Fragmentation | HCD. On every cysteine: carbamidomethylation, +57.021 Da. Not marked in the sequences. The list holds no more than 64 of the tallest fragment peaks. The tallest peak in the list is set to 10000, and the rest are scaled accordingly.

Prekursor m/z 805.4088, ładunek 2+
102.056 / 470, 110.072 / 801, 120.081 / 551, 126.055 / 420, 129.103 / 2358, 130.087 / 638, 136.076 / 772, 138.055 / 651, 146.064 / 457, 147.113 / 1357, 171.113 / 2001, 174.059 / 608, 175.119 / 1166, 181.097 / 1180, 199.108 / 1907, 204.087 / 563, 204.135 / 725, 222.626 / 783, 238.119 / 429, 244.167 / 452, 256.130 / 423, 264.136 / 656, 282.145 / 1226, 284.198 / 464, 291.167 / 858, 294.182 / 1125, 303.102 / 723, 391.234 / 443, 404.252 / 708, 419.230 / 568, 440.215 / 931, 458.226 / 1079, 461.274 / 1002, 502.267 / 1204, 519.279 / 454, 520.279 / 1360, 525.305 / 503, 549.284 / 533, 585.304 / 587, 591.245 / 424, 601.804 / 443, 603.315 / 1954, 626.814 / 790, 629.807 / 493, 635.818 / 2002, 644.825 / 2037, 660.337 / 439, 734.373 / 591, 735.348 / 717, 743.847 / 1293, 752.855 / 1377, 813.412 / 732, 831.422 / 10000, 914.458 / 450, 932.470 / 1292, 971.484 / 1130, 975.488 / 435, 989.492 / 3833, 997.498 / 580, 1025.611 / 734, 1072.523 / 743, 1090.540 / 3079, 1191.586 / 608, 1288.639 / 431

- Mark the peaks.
  102.056 (immonium E) | 129.103 (y1-H2O) | 130.087 (y1-NH3) | 147.113 (y1) | 171.113 (internal-PT-CO) | 181.097 (a2) | 199.108 (internal-PT) | 238.119 (internal-GTP-H2O) | 256.130 (internal-GTP) | 294.182 (a3) | 391.234 (a4) | 404.252 (y4) | 419.230 (b4) | 458.226 (y10-NH3^2+) | 461.274 (y5) | 502.267 (b5-H2O) | 520.279 (b5) | 603.315 (b6-H2O) | 635.818 (y14-H2O^2+) | 644.825 (y14^2+) | 660.337 (b7-H2O) | 734.373 (y8) | 813.412 (y9-H2O) | 831.422 (y9) | 914.458 (y10-H2O) | 932.470 (y10) | 971.484 (y11-H2O) | 989.492 (y11) | 1072.523 (y12-H2O) | 1090.540 (y12) | 1191.586 (y13) | 1288.639 (y14)

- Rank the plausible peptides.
  1. [Gln->pyro-Glu]-QPLPTTGTPGSEGGTVK, 99%

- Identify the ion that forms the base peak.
  The peak at m/z 831.422 belongs to y9, i.e. the last 9 residues (PGSEGGTVK), charge 1+.